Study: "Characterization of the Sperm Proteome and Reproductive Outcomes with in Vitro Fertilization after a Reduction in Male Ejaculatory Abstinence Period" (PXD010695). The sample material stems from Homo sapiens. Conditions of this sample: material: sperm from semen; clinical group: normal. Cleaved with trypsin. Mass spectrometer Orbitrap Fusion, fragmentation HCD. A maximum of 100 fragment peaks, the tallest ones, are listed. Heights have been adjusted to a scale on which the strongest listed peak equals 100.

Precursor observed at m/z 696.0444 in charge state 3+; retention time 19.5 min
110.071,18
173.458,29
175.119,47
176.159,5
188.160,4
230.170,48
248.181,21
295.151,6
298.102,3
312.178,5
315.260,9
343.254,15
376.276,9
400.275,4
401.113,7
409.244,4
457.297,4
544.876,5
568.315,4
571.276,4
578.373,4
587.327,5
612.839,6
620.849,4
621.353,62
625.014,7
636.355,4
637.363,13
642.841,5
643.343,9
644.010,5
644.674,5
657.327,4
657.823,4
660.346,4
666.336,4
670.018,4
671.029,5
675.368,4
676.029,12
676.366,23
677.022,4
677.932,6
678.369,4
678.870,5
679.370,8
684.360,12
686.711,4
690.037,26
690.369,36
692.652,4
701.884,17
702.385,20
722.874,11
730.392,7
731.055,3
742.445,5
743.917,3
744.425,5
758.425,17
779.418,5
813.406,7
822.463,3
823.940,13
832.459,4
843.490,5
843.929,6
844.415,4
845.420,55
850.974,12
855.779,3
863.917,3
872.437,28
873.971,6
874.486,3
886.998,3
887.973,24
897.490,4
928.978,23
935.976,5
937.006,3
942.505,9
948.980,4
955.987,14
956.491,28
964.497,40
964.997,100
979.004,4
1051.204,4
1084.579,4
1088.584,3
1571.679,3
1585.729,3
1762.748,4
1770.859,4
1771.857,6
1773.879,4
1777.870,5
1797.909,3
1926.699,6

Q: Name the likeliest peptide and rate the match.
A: [TMT6plex]-LGGGSEDAK[TMT6plex]EIMQHR
Confidence: 99%

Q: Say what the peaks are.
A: 110.07 imm. H; 175.12 y1; 230.17 cleaved tag; 295.15 y2-NH3; 312.18 y2; 315.26 a1; 343.25 b1; 400.28 b2; 457.30 b3; 571.28 y4; 612.84 y8-NH3^2; 621.35 y8^2; 637.36 b9^2; 678.87 y9^2; 679.37 y9^2 M+1; 684.36 y5; 690.04 prec-H2O^3; 690.37 prec-NH3^3; 701.88 b10^2; 702.39 b10^2 M+1; 730.39 b6; 758.43 b11^2; 813.41 y6; 823.94 b12^2; 843.93 y13^2; 845.42 b7; 863.92 y14-NH3^2; 872.44 y14^2; 887.97 b13^2

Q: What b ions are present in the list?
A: b1, b2, b3, b6, b7, b9, b10, b11, b12 and b13.

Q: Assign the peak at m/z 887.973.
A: Identity of m/z 887.973: b13^2 - the first 13 residues (LGGGSEDAKEIMQ), charge 2+.